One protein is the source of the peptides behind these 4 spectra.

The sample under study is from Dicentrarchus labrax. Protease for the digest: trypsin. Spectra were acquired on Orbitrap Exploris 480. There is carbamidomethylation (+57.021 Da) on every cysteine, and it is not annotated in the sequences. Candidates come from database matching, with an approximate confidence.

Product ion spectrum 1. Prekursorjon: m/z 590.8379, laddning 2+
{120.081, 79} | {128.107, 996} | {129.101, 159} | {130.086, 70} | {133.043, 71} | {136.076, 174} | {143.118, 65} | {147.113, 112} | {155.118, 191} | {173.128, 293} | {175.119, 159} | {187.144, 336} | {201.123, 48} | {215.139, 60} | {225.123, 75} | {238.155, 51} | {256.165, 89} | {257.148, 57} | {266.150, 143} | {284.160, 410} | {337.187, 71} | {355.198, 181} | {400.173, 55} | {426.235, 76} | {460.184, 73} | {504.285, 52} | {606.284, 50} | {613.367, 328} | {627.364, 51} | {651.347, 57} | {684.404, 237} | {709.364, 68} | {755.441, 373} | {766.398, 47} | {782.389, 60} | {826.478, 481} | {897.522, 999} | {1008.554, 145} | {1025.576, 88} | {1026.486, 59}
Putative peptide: (ac)-LQAAAAPLVER
Assignment confidence: 85%
Marked peaks:
  128.107 a1
  175.119 y1
  256.165 a2
  266.150 b2-18
  284.160 b2
  337.187 b3-18
  355.198 b3
  426.235 b4
  504.285 y10-18^2+
  613.367 y5
  684.404 y6
  755.441 y7
  826.478 y8
  897.522 y9
  1008.554 y10-17
  1025.576 y10

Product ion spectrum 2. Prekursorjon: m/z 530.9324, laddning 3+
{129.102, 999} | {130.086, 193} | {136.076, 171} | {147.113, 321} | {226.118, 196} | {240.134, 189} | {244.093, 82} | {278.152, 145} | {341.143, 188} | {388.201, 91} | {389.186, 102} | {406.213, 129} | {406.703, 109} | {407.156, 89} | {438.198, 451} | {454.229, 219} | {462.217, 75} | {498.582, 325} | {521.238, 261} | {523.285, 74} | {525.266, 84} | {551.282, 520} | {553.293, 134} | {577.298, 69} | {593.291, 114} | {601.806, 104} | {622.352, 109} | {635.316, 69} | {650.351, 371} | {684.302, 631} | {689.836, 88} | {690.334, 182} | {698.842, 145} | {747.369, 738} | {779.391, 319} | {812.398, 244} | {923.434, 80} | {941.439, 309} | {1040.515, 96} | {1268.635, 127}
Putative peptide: PPQDLVEKYDQMK
Assignment confidence: 99%
Marked peaks:
  129.102 y1-18
  130.086 y1-17
  136.076 imm(Y)
  147.113 y1
  226.118 PQ internal
  244.093 QD internal
  278.152 y2
  341.143 PQD internal
  388.201 y3-18
  389.186 y3-17
  406.213 y3
  406.703 y6^2+
  407.156 YDQ internal
  438.198 b4
  454.229 PQDL internal
  462.217 y7-18^2+
  498.582 y12^3+
  521.238 y4
  523.285 a5
  551.282 b5
  577.298 y9^2+
  593.291 b10^2+
  622.352 a6
  650.351 b6
  684.302 y5
  689.836 y11-18^2+
  690.334 y11-17^2+
  698.842 y11^2+
  747.369 y12^2+
  779.391 b7
  812.398 y6
  923.434 y7-18
  941.439 y7
  1040.515 y8

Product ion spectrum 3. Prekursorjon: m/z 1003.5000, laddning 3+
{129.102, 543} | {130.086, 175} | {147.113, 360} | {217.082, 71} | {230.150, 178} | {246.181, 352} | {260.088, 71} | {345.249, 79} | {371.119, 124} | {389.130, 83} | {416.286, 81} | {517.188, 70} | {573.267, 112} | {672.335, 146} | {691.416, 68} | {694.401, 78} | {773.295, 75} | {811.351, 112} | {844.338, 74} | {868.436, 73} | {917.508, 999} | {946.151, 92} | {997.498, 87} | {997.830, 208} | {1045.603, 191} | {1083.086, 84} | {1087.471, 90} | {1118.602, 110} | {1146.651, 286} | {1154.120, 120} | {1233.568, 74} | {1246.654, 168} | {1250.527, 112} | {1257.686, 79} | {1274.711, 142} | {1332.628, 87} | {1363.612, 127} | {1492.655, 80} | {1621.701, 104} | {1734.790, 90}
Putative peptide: GDSEQGQAAKDYIEELQTKPEFQAVVK
Assignment confidence: 99%
Marked peaks:
  129.102 y1-18
  130.086 y1-17
  147.113 y1
  217.082 SE internal
  230.150 TK internal
  246.181 y2
  260.088 b3
  345.249 y3
  371.119 b4-18
  389.130 b4
  416.286 y4
  517.188 b5
  573.267 PEFQA internal
  672.335 PEFQAV internal
  691.416 y6
  694.401 y12^2+
  811.351 b15^2+
  844.338 b9
  917.508 y8
  946.151 y25^3+
  997.498 precursor-18^3+
  997.830 precursor-17^3+
  1045.603 y9
  1083.086 y18^2+
  1087.471 b11
  1118.602 y19^2+
  1146.651 y10
  1154.120 y20^2+
  1246.654 y22^2+
  1250.527 b12
  1257.686 y11-17
  1274.711 y11
  1332.628 b24^2+
  1363.612 b13
  1492.655 b14
  1621.701 b15
  1734.790 b16

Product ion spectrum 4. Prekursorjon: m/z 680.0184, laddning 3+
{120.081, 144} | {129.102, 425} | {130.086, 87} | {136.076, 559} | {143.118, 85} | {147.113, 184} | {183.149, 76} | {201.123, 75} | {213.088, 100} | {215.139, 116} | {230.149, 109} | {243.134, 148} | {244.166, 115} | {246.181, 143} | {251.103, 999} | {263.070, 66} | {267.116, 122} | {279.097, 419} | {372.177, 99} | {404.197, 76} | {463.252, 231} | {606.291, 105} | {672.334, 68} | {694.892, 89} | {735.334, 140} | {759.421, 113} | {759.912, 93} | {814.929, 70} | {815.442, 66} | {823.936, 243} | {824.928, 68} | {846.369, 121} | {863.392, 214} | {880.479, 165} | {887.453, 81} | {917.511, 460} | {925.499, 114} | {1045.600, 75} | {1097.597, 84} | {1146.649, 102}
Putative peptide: DYIEELQ(deam)TKPEFQAVVK
Assignment confidence: 95%
Marked peaks:
  120.081 imm(F)
  129.102 y1-18
  130.086 y1-17
  136.076 imm(Y)
  147.113 y1
  215.139 IE-28 internal
  230.149 TK internal
  243.134 IE internal
  246.181 y2
  251.103 a2
  279.097 b2
  372.177 IEE internal
  672.334 PEFQAV internal
  694.892 y12^2+
  759.421 y13^2+
  814.929 y14-18^2+
  823.936 y14^2+
  880.479 y15^2+
  917.511 y8
  1045.600 y9
  1146.649 y10

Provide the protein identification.
Apolipoprotein A-II (apoa2, A0A8P4KSP4).

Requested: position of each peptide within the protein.
PPQDLVEKYDQMK (25-37), LQAAAAPLVER (51-61), GDSEQGQAAKDYIEELQTKPEFQAVVK (63-89), DYIEELQTKPEFQAVVK (73-89).

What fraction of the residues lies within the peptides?
51 of 151 amino acid residues (34%).